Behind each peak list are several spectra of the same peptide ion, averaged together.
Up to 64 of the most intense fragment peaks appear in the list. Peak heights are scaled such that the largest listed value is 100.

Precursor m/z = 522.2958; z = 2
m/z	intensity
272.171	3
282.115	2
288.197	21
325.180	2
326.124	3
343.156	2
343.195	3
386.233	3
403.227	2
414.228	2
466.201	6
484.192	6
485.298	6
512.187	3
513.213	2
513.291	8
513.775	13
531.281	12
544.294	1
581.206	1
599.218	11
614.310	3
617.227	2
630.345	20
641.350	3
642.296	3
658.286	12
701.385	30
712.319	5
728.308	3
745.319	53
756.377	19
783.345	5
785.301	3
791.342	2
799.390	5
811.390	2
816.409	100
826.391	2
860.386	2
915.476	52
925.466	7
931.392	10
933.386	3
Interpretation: KVDAVQDLR - almost certain, 99%
Mods: none
Chemical formula: C44H78N14O15
Cleavages seen: 7 of 8
Fragment annotation: y2 at 288.197; b3-H2O at 325.180; int. VQD at 343.156; b3 at 343.195; a4 at 386.233; y3 at 403.227; b4 at 414.228; a5 at 485.298; b5 at 513.291; p-NH3++ at 513.775; y4 at 531.281; y5 at 630.345; b6 at 641.350; y6 at 701.385; b7 at 756.377; y7-NH3 at 799.390; y7 at 816.409; y8 at 915.476

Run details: Organism(s): Zea mays. Precursors were fragmented using CID.